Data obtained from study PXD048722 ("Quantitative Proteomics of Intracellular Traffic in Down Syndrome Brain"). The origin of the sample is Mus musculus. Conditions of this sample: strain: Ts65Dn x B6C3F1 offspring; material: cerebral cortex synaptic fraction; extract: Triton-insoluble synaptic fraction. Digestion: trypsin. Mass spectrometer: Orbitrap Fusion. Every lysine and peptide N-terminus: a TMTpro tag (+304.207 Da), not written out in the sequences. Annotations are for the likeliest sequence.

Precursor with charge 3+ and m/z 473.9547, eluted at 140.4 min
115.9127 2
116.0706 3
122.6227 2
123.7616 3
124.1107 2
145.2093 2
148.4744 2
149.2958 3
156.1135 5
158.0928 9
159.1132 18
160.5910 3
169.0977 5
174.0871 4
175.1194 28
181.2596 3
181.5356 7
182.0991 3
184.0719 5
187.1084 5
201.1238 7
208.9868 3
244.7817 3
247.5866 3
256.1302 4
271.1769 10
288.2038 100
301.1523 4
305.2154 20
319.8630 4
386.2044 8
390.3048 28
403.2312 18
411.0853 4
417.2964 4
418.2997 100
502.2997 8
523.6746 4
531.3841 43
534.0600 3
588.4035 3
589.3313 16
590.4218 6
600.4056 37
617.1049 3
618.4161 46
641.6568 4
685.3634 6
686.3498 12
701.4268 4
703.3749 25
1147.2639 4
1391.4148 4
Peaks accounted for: 175.12 y1 +R, 288.20 y2 +L, 403.23 y3 +D, 502.30 y4 +V, 589.33 y5 +S, 703.37 y6 +N, 418.30 b1 +I, 531.38 b2 +I, 618.42 b3 +S, 158.09 y1-NH3, 271.18 y2-NH3, 386.20 y3-NH3, 685.36 y6-H2O, 686.35 y6-NH3, 600.41 b3-H2O, 390.30 a1, 590.42 a3, 159.11 int SV-CO, 169.10 int SV-H2O, 187.11 int SV, 201.12 int IS, 301.15 int SVN, 305.22 whole tag
First choice: IISVNSVDLR
Confidence in the match: 99%
Modifications: only the fixed ones
Formula: C56[13C]7H111N15[15N]2O19
Calculated monoisotopic mass: 1418.8418 Da
Cleavages seen: 9 of 9
Order not fixed by the main ion series: none